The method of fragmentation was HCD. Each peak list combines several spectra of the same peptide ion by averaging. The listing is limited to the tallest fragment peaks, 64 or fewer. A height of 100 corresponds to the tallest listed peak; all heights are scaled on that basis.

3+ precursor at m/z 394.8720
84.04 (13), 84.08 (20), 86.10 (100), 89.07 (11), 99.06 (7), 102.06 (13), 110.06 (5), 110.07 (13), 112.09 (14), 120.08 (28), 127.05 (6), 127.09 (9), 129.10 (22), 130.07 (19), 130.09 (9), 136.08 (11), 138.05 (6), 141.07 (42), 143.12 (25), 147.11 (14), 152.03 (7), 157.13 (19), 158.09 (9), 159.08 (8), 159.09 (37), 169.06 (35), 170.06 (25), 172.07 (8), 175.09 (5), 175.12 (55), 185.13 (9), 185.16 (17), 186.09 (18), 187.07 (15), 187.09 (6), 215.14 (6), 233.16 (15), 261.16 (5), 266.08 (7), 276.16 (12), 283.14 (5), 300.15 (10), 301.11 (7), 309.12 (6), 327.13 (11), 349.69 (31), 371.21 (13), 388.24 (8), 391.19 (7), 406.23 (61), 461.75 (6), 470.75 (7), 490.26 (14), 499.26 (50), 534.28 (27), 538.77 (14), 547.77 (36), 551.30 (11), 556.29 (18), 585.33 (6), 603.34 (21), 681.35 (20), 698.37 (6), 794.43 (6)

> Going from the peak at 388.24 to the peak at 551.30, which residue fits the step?
Difference 163.06, in line with tyrosine (Y) (residue mass 163.06).

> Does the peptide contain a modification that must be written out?
Negative.

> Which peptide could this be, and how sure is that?
ANGELFYGRR
Assignment confidence: 0.99

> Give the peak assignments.
175.12 -> y1, 388.24 -> y3, 551.30 -> y4, 276.16 -> y4++, 698.37 -> y5, 349.69 -> y5++, 406.23 -> y6++, 470.75 -> y7++, 499.26 -> y8++, 556.29 -> y9++, 186.09 -> b2, 371.21 -> y3-NH3, 534.28 -> y4-NH3, 681.35 -> y5-NH3, 794.43 -> y6-NH3, 461.75 -> y7-H2O++, 490.26 -> y8-H2O++, 547.77 -> y9-NH3++, 169.06 -> b2-NH3, 158.09 -> a2, 159.08 -> int(GE-CO), 172.07 -> int(NG), 187.07 -> int(GE), 233.16 -> int(LF-CO), 261.16 -> int(LF), 300.15 -> int(GEL), 301.11 -> int(NGE), 84.04 -> immonium E-H2O, 86.10 -> immonium L/I, 102.06 -> immonium E, 112.09 -> immonium R-NH3, 120.08 -> immonium F, 136.08 -> immonium Y, 187.09 -> b2 isotope

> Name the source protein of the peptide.
Cystathionine beta-lyase MetC (metC, P06721), residues 50 to 59.

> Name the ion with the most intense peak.
The annotation at m/z 86.10 is immonium L/I, which stands for the immonium ion of leucine or isoleucine.

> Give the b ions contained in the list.
b2.